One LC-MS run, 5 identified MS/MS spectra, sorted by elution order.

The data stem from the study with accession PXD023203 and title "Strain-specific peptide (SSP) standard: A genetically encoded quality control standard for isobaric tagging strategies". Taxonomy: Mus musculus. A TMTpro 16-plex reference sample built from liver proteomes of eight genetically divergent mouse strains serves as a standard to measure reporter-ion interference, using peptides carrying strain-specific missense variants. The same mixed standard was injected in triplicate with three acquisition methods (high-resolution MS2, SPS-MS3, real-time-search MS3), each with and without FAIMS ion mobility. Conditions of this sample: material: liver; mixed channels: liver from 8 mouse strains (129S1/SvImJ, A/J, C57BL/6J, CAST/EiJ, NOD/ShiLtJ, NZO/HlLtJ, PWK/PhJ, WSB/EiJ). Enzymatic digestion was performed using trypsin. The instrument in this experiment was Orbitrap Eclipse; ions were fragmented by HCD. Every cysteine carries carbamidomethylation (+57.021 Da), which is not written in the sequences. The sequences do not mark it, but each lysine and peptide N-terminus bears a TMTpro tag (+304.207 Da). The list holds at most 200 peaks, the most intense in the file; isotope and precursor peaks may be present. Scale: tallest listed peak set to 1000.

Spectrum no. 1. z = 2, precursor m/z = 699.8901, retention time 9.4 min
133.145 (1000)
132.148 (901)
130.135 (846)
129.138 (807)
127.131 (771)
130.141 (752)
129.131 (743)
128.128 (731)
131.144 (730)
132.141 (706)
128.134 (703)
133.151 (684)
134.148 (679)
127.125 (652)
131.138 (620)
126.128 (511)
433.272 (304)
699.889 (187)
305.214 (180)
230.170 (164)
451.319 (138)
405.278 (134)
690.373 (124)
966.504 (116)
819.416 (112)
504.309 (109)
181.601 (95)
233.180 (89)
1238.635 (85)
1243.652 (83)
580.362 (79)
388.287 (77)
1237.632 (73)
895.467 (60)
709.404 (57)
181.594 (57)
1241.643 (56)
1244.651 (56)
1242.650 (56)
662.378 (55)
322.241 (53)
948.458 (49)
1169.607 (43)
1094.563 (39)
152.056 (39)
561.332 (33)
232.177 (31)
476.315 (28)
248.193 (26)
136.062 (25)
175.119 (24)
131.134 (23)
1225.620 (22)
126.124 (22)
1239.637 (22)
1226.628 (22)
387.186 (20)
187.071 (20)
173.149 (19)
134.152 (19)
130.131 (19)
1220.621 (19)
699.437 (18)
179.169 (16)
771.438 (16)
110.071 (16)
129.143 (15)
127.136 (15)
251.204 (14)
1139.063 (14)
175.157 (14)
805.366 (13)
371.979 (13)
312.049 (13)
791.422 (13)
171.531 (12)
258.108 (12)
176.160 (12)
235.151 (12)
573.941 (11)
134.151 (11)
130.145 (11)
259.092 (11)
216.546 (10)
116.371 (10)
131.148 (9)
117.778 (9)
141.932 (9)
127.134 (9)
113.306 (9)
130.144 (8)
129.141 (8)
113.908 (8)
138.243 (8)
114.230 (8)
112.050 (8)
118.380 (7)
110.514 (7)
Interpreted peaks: 126.12 reporter, 126.13 reporter, 127.13 reporter, 127.13 reporter, 127.13 reporter, 127.14 reporter, 128.13 reporter, 128.13 reporter, 129.13 reporter, 129.14 reporter, 129.14 reporter, 129.14 reporter, 130.13 reporter, 130.14 reporter, 130.14 reporter, 130.14 reporter, 130.15 reporter, 131.13 reporter, 131.14 reporter, 131.14 reporter, 131.15 reporter, 132.14 reporter, 132.15 reporter, 133.15 reporter, 133.15 reporter, 134.15 reporter, 134.15 reporter, 134.15 reporter, 187.07 int(GE), 258.11 int(AGE), 259.09 int(EE), 305.21 whole tag, 405.28 a1, 433.27 b1, 451.32 y1, 476.32 a2, 504.31 b2, 561.33 b3, 580.36 y2, 662.38 a4, 690.37 b4, 699.89 p²⁺, 709.40 y3, 791.42 a5, 819.42 b5, 895.47 y5, 948.46 b6, 966.50 y6
Interpretation: QAGEEEK [99%]
Elemental formula: C47[13C]14H101N11[15N]4O21
Theoretical neutral mass: 1397.7648 Da
Share of listed intensity explained: 90%
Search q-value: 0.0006

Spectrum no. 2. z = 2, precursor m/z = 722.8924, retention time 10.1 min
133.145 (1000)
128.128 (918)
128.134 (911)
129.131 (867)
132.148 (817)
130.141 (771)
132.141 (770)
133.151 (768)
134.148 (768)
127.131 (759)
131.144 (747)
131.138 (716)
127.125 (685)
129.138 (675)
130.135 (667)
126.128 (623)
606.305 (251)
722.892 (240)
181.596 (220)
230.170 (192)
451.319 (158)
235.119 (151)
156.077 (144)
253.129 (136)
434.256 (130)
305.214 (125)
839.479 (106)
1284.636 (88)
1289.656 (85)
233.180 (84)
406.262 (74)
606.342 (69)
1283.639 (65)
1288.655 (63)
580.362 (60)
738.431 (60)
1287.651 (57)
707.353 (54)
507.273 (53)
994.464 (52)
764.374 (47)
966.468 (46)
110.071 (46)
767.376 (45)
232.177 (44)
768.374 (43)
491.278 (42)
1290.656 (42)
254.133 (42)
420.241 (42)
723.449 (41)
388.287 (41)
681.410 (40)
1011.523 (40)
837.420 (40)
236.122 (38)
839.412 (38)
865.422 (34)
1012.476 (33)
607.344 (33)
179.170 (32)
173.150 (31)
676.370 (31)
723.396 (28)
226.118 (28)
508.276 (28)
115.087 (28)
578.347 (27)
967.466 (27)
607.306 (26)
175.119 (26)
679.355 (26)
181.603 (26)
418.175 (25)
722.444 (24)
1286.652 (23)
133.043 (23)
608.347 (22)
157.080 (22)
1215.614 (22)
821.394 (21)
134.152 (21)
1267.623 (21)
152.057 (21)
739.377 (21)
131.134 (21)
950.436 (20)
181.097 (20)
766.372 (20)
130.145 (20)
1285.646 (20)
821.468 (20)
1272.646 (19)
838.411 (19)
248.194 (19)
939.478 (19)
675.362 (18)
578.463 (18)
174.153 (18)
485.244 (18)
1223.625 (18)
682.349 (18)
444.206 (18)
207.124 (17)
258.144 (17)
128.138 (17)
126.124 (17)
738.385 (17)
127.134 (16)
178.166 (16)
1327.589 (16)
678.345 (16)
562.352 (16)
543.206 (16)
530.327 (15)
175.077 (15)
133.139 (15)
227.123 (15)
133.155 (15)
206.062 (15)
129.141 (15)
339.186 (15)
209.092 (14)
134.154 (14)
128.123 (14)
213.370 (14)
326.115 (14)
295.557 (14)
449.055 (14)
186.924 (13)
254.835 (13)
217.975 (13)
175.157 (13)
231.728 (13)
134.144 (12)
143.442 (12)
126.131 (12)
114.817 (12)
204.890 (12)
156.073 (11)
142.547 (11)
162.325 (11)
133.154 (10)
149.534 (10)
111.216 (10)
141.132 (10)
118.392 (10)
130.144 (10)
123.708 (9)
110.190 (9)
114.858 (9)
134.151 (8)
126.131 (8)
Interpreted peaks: 126.12 reporter, 126.13 reporter, 126.13 reporter, 126.13 reporter, 127.13 reporter, 127.13 reporter, 127.13 reporter, 128.12 reporter, 128.13 reporter, 128.13 reporter, 128.14 reporter, 129.13 reporter, 129.14 reporter, 129.14 reporter, 130.14 reporter, 130.14 reporter, 130.14 reporter, 130.15 reporter, 131.13 reporter, 131.14 reporter, 131.14 reporter, 132.14 reporter, 132.15 reporter, 133.14 reporter, 133.15 reporter, 133.15 reporter, 133.15 reporter, 133.16 reporter, 134.14 reporter, 134.15 reporter, 134.15 reporter, 134.15 reporter, 134.15 reporter, 305.21 whole tag, 406.26 a1, 420.24 y5²⁺, 434.26 b1, 451.32 y1, 491.28 b2, 562.35 y2-H2O, 580.36 y2, 606.31 b3, 607.31 b3 M+1, 679.36 a4, 681.41 y3, 707.35 b4, 722.89 p²⁺, 723.40 p²⁺ M+1, 738.43 y4, 764.37 b5, 821.47 y5-H2O, 839.48 y5, 865.42 b6, 966.47 a7, 967.47 a7 M+1, 994.46 b7, 1011.52 y7
Interpretation: EGDTGTEK [99%]
Elemental formula: C48[13C]14H103N11[15N]4O23
Theoretical neutral mass: 1443.7702 Da
Share of listed intensity explained: 82%
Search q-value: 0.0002

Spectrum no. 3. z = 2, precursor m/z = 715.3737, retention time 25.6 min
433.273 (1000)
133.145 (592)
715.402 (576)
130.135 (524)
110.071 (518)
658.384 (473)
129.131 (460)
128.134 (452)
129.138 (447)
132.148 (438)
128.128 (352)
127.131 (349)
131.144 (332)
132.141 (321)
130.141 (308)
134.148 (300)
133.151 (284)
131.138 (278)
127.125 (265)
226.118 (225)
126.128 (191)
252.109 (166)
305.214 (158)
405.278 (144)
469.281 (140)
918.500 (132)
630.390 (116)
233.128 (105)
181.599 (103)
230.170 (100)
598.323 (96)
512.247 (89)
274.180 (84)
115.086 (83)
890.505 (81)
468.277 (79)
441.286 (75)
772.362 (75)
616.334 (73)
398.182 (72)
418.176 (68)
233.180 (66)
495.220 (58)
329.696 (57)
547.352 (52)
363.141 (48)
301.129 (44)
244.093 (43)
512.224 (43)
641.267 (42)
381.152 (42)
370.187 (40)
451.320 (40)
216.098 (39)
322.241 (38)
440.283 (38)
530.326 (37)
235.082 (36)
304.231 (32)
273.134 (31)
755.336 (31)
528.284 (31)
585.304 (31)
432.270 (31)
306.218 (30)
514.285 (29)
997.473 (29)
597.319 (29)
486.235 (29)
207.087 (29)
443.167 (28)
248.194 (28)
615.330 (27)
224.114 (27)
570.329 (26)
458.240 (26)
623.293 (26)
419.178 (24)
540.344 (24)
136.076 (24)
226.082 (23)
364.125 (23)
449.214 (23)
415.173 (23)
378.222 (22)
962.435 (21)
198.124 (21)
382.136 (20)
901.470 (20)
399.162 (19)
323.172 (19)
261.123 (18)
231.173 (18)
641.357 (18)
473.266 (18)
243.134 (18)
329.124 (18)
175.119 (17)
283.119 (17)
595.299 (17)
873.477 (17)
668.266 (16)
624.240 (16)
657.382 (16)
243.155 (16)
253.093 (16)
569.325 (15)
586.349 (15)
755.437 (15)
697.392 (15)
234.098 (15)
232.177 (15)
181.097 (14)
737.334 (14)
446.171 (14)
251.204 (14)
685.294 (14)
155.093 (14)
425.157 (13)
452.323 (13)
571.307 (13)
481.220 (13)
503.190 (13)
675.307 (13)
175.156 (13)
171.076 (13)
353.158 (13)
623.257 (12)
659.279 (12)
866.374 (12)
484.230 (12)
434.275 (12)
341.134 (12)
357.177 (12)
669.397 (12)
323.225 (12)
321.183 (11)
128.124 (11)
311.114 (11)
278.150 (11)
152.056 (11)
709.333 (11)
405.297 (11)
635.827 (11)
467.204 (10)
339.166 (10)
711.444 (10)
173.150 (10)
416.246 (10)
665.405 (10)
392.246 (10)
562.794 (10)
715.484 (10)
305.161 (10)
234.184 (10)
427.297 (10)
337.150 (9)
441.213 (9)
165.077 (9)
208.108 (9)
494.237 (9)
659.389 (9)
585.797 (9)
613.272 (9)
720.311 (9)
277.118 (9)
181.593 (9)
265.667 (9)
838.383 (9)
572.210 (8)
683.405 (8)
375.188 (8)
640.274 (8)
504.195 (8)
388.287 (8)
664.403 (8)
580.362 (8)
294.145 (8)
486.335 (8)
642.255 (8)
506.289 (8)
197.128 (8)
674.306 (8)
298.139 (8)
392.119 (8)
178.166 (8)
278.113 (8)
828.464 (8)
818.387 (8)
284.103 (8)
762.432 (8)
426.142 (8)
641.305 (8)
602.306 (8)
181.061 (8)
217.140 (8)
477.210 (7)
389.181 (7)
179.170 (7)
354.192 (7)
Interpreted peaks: 110.07 Imm-H, 126.13 reporter, 127.13 reporter, 127.13 reporter, 128.12 reporter, 128.13 reporter, 128.13 reporter, 129.13 reporter, 129.14 reporter, 130.14 reporter, 130.14 reporter, 131.14 reporter, 131.14 reporter, 132.14 reporter, 132.15 reporter, 133.15 reporter, 133.15 reporter, 134.15 reporter, 136.08 Imm-Y, 198.12 int(PQ-CO), 216.10 int(NE-CO), 224.11 int(HN-CO), 226.08 int(NE-H2O), 226.12 int(PQ), 233.13 int(PY-CO), 243.13 y2-H2O, 244.09 int(NE), 252.11 int(HN), 261.12 int(PY), 273.13 int(YH-CO), 301.13 int(YH), 305.21 whole tag, 306.22 whole tag M+1, 323.17 int(PQP), 357.18 y3-H2O, 363.14 int(HNE-H2O), 375.19 y3, 381.15 int(HNE), 389.18 int(QPY), 398.18 int(PYH), 405.28 a1, 415.17 int(YHN), 433.27 b1, 434.28 b1 M+1, 486.24 int(PQPY), 494.24 y4-H2O, 495.22 y4-NH3, 512.22 int(PYHN), 512.25 y4, 528.28 b6²⁺, 530.33 b2, 585.30 b7²⁺, 623.29 int(PQPYH), 630.39 a3, 641.27 int(PYHNE), 641.36 b3-NH3, 658.38 b3, 659.39 b3 M+1, 675.31 y5, 737.33 int(PQPYHN), 755.34 y6-NH3, 755.44 b4, 772.36 y6, 890.51 a5, 901.47 b5-NH3, 918.50 b5, 997.47 y8
Interpretation: QPQPYHNEL [99%]
Elemental formula: C58[13C]7H97N15[15N]2O19
Theoretical neutral mass: 1428.7322 Da
Share of listed intensity explained: 75%
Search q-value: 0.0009

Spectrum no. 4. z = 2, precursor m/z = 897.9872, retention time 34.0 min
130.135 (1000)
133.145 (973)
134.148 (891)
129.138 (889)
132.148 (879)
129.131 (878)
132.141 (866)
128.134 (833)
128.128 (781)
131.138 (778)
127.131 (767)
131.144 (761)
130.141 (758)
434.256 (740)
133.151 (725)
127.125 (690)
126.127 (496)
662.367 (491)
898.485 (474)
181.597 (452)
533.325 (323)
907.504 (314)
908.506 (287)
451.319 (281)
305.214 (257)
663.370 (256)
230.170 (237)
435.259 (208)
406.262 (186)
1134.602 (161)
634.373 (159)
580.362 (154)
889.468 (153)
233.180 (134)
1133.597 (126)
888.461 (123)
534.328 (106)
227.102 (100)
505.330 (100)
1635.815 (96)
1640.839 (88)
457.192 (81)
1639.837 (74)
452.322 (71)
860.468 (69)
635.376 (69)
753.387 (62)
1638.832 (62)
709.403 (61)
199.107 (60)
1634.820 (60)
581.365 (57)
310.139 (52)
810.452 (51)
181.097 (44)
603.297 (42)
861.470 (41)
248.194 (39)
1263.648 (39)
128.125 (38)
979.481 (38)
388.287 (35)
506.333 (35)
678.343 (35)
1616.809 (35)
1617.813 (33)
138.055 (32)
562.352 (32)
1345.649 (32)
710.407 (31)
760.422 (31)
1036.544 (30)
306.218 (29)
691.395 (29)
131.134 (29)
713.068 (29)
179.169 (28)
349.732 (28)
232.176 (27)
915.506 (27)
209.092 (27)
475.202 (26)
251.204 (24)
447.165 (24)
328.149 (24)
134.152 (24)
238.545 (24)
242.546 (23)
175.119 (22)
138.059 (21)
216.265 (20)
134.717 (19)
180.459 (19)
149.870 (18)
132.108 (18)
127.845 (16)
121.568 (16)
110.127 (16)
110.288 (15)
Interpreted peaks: 126.13 reporter, 127.13 reporter, 127.13 reporter, 128.13 reporter, 128.13 reporter, 128.13 reporter, 129.13 reporter, 129.14 reporter, 130.14 reporter, 130.14 reporter, 131.13 reporter, 131.14 reporter, 131.14 reporter, 132.14 reporter, 132.15 reporter, 133.15 reporter, 133.15 reporter, 134.15 reporter, 134.15 reporter, 181.10 int(PT-H2O), 199.11 int(PT), 209.09 int(EP-H2O), 227.10 int(EP), 305.21 whole tag, 306.22 whole tag M+1, 310.14 int(EPT-H2O), 328.15 int(EPT), 406.26 a1, 434.26 b1, 435.26 b1 M+1, 451.32 y1, 452.32 y1 M+1, 457.19 int(EPTE), 505.33 a2, 506.33 a2 M+1, 533.33 b2, 534.33 b2 M+1, 562.35 y2-H2O, 580.36 y2, 581.37 y2 M+1, 634.37 a3, 635.38 a3 M+1, 662.37 b3, 663.37 b3 M+1, 691.40 y3-H2O, 709.40 y3, 710.41 y3 M+1, 810.45 y4, 860.47 a5, 861.47 a5 M+1, 888.46 b5, 889.47 p-NH3²⁺, 907.50 y5, 908.51 y5 M+1, 1036.54 y6, 1133.60 y7, 1134.60 y7 M+1
Interpretation: EVEPEPTEEK [99%]
Elemental formula: C66[13C]14H129N13[15N]4O28
Theoretical neutral mass: 1793.9544 Da
Share of listed intensity explained: 88%
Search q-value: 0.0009

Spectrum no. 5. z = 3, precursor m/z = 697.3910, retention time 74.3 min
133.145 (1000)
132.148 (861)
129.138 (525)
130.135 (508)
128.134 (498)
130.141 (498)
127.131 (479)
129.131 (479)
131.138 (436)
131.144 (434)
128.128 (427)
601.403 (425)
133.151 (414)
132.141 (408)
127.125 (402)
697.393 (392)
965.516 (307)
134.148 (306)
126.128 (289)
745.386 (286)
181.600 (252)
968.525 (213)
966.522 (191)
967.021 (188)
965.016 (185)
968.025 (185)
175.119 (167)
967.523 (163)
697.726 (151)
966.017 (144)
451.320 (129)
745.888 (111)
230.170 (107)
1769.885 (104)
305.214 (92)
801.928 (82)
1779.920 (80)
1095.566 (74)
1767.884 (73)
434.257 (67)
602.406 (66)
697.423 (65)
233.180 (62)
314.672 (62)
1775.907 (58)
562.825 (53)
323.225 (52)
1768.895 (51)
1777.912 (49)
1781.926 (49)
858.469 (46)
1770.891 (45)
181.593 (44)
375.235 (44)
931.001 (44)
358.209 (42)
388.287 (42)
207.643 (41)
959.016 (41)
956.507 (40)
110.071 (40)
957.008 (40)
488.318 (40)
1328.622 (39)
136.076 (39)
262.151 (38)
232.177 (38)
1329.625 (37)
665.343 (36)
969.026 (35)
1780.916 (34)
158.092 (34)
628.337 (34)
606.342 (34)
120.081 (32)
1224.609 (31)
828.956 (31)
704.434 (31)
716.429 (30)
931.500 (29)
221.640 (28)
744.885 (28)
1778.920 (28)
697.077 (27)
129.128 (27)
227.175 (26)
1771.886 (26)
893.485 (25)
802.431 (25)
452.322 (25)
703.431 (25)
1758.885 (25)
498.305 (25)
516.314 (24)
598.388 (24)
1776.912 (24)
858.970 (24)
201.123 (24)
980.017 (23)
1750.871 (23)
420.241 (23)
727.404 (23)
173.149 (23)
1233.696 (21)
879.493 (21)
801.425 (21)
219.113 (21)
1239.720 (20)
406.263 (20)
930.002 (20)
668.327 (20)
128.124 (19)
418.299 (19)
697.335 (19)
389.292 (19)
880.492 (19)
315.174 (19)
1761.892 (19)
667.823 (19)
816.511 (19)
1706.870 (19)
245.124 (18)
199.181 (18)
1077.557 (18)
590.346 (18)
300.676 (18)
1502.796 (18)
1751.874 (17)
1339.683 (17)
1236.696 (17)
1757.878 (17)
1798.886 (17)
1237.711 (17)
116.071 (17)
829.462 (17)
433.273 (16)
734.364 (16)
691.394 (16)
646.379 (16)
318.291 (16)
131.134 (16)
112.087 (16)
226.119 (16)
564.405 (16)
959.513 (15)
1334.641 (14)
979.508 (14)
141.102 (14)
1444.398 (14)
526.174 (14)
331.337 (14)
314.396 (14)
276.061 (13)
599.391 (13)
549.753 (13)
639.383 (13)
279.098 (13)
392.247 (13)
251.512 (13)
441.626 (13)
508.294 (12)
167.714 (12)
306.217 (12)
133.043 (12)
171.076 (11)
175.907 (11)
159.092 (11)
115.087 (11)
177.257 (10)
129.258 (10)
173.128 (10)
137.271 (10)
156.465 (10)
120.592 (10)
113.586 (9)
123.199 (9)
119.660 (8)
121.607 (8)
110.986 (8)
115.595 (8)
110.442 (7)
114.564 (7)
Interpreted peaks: 112.09 Imm-R-NH3, 126.13 reporter, 127.13 reporter, 127.13 reporter, 128.12 reporter, 128.13 reporter, 128.13 reporter, 129.13 reporter, 129.13 reporter, 129.14 reporter, 130.14 reporter, 130.14 reporter, 131.13 reporter, 131.14 reporter, 131.14 reporter, 132.14 reporter, 132.15 reporter, 133.15 reporter, 133.15 reporter, 134.15 reporter, 136.08 Imm-Y, 158.09 y1-NH3, 175.12 y1, 245.12 y2-NH3, 262.15 y2, 305.21 whole tag, 306.22 whole tag M+1, 358.21 y3-NH3, 375.24 y3, 406.26 a1, 434.26 b1, 488.32 y4, 498.31 b3²⁺, 562.83 b4²⁺, 601.40 y5, 602.41 y5 M+1, 606.34 b5²⁺, 691.39 p-H2O³⁺, 697.39 p³⁺, 697.73 p³⁺ M+1, 716.43 y6, 745.39 b7²⁺, 745.89 b7²⁺ M+1, 801.93 b8²⁺, 802.43 b8²⁺ M+1, 828.96 y11²⁺, 829.46 y11²⁺ M+1, 858.47 b9²⁺, 858.97 b9²⁺ M+1, 879.49 y7, 880.49 y7 M+1, 1077.56 y9-H2O, 1095.57 y9, 1224.61 y10
Interpretation: EKEESYDLILSR [99%]
Elemental formula: C80[13C]14H154N18[15N]4O30
Theoretical neutral mass: 2089.1552 Da
Share of listed intensity explained: 68%
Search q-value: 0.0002